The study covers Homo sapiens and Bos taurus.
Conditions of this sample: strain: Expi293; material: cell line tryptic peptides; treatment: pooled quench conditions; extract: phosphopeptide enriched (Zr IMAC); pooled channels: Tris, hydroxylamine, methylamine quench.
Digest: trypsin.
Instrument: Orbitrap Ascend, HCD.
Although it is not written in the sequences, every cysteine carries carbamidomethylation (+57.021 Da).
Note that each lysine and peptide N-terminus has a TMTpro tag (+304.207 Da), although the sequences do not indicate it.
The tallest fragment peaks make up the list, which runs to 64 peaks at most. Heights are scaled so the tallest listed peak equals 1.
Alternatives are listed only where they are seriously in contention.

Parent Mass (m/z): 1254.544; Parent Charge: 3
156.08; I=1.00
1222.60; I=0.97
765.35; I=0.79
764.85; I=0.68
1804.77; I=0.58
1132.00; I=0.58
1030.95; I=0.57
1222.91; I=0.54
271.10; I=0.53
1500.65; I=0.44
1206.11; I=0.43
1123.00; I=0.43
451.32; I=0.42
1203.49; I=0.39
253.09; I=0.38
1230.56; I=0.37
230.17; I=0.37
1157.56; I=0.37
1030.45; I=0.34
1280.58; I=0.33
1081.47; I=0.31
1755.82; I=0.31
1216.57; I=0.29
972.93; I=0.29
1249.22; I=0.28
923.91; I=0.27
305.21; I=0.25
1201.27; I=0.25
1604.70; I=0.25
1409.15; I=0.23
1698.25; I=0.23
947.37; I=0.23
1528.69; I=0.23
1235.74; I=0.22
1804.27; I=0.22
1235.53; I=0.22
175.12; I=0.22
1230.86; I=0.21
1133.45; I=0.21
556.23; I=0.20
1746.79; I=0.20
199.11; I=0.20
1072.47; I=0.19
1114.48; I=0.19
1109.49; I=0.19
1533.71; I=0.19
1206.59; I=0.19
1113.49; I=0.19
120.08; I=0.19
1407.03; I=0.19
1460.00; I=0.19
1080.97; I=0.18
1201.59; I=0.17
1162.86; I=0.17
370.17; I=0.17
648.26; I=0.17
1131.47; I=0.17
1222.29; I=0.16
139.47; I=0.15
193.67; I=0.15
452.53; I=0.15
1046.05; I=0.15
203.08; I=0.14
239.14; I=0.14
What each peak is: 156.08 y1+ +H; 271.10 y2+ +D; 370.17 y3+ +V; 556.23 y5+ +AD; 947.37 y8+ +FED; 1203.49 y11+ +AGQ; 1500.65 y14+ +PTV; 1528.69 b10+; 764.85 b10++; 972.93 b14++; 1030.45 b15++ +D; 1080.97 b16++ +T; 1230.56 b19++ +TPT; 253.09 y2-H2O+; 1072.47 b16-NH3++; 1123.00 b17-NH3++; 120.08 immonium F; 305.21 whole tag; 765.35 b10++ iso1; 1030.95 b15++ iso1; 1081.47 b16++ iso1
Ranked matches:
1. TEDSIRDYEDGMEVDTTPTVAGQFEDADVDH | high, 90%
Modified residues: only the fixed ones | Formula: C151[13C]7H238N38[15N]2O64S | Calculated monoisotopic mass: 3760.6495 Da | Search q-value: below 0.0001 | Source protein: Methylosome subunit pICln (CLNS1A, P54105) | Species: Homo sapiens | Observed mass: 3760.610 Da | Order not shown by the fragments: T1-D10, G11-V14, P18-T19, A21-Q23, F24-D26, A27-D28